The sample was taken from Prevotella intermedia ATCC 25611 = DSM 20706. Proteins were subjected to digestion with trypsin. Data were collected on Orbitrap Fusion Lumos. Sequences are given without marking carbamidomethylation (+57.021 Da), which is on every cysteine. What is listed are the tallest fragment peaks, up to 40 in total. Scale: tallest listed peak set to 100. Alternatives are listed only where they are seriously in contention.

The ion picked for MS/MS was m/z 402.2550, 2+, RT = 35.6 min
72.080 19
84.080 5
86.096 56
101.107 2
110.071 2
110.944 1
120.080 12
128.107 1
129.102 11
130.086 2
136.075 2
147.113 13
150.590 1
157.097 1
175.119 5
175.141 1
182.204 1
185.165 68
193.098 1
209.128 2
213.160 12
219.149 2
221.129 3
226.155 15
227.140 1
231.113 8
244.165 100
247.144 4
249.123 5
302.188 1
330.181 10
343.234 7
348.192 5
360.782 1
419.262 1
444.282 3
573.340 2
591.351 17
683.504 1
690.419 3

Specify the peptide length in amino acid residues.
The peptide has 7 residues.

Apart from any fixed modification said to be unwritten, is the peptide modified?
Modifications to report: none.

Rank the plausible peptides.
- LVFTVPK (very strong, 99%)

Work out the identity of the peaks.
147.113 = y1, 244.165 = y2, 343.234 = y3, 444.282 = y4, 591.351 = y5, 690.419 = y6, 213.160 = b2, 129.102 = y1-18, 130.086 = y1-17, 226.155 = y2-18, 227.140 = y2-17, 573.340 = y5-18, 185.165 = a2, 219.149 = VF-28 internal, 221.129 = FT-28 internal, 231.113 = FT-18 internal, 247.144 = VF internal, 249.123 = FT internal, 330.181 = VFT-18 internal, 348.192 = VFT internal, 72.080 = immonium V, 84.080 = immonium K-17, 86.096 = immonium L/I, 101.107 = immonium K, 120.080 = immonium F

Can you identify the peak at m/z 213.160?
At m/z 213.160 the ion is b2, which denotes the first 2 residues (LV), charge 1+.

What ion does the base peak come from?
That's y2 at m/z 244.165, in other words the last 2 residues (PK), charge 1+.

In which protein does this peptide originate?
Dipeptidyl-peptidase (CTM59_08010, A0A2M8TJI1), residues 194 to 200 (other genes whose proteins hold it: 14).